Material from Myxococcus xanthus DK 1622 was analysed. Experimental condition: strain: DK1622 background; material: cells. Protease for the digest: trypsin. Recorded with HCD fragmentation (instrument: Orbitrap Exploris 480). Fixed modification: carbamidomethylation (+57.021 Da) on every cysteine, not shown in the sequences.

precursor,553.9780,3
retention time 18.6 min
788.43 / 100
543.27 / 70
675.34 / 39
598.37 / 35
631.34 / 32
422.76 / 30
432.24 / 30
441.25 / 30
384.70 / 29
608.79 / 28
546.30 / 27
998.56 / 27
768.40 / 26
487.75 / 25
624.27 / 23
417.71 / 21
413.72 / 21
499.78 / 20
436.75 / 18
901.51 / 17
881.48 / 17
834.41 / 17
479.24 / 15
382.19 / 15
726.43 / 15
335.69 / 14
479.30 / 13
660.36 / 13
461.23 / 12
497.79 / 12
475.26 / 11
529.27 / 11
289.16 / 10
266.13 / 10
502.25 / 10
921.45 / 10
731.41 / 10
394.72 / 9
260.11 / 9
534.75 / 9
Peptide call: TERKPFLLEANVSR
Confidence: probable
Precursor mass error: +1.1 ppm
From protein: 2-oxoisovalerate dehydrogenase subunit alpha (MXAN_4564, Q1D3P1)
Position in protein: 247-260
Protein's organism: Myxococcus xanthus
Order taken from the database: T1-F6, N11-R14
Labelled peaks: y7^2+ at 394.72; b7^2+ at 436.75; y4 at 475.26; y5-NH3 at 529.27; y5 at 546.30; y6 at 675.34; y7 at 788.43; y8 at 901.51